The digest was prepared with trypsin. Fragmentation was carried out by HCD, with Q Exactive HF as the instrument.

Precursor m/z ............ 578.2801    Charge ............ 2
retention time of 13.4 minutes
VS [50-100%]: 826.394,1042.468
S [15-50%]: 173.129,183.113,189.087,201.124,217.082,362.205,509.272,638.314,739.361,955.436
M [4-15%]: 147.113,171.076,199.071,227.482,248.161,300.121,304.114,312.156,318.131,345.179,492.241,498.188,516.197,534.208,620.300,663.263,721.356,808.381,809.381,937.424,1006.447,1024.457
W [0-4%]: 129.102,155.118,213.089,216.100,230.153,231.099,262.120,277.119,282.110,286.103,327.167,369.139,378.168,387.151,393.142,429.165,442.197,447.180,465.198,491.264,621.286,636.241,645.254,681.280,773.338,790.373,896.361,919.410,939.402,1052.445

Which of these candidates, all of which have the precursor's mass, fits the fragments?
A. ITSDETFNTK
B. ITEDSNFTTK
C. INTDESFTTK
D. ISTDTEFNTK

Choice D, ISTDTEFNTK.

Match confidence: firm
Peak assignments: y(1)-H2O at 129.102 | y(1) at 147.113 | internal ST-H2O at 171.076 | a(2) at 173.129 | b(2)-H2O at 183.113 | internal ST at 189.087 | internal TD-H2O at 199.071 | b(2) at 201.124 | internal TE-H2O at 213.089 | internal NT at 216.100 | internal TD at 217.082 | y(2)-H2O at 230.153 | internal TE at 231.099 | y(2) at 248.161 | internal FN at 262.120 | internal EF at 277.119 | internal STD-H2O at 286.103 | internal TDT-H2O at 300.121 | internal STD at 304.114 | internal TDT at 318.131 | y(3)-NH3 at 345.179 | y(3) at 362.205 | internal TEF at 378.168 | y(4)-H2O at 491.264 | y(4)-NH3 at 492.241 | y(4) at 509.272 | y(5)-H2O at 620.300 | y(5)-NH3 at 621.286 | y(5) at 638.314 | y(6)-H2O at 721.356 | y(6) at 739.361 | y(8)-H2O at 937.424 | y(8) at 955.436 | y(9)-H2O at 1024.457 | y(9) at 1042.468